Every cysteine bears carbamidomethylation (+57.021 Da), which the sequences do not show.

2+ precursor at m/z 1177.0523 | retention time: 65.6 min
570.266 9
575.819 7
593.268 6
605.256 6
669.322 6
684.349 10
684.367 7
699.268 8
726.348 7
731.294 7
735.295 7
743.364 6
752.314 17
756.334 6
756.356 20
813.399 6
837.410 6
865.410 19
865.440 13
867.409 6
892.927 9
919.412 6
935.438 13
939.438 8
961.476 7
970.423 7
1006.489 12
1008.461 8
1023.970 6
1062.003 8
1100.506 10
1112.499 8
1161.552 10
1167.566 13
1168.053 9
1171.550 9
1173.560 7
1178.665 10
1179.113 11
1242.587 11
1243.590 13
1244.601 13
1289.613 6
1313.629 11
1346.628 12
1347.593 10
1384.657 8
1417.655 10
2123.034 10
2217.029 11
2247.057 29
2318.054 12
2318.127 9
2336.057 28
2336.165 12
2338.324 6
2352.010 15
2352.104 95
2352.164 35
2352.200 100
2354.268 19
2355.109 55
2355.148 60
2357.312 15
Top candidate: NVFEDFIAAGEYLQSNGYTSK, 90%
Elemental formula: C106H153N25O36
Calculated monoisotopic mass: 2352.0910 Da
Matched intensity: 14%
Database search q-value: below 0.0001
Species: Chryseobacterium nematophagum
Observed mass: 2352.090 Da
Residues whose order the peaks leave open: N1-D5, E11-Q14, N16-K21
Assigned peaks: [(669.322, "y6"), (756.356, "y7 +S"), (1289.613, "y11"), (1346.628, "y12 +G"), (1417.655, "y13 +A"), (605.256, "b5"), (752.314, "b6 +F"), (865.410, "b7 +I"), (1062.003, "y19-NH3++"), (735.295, "b6-NH3"), (919.412, "b8-NH3"), (837.410, "a7"), (1168.053, "parent-H2O++")]

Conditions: Sample origin: Chryseobacterium nematophagum. Enzymatic digestion was performed using trypsin. Instrument used: timsTOF HT.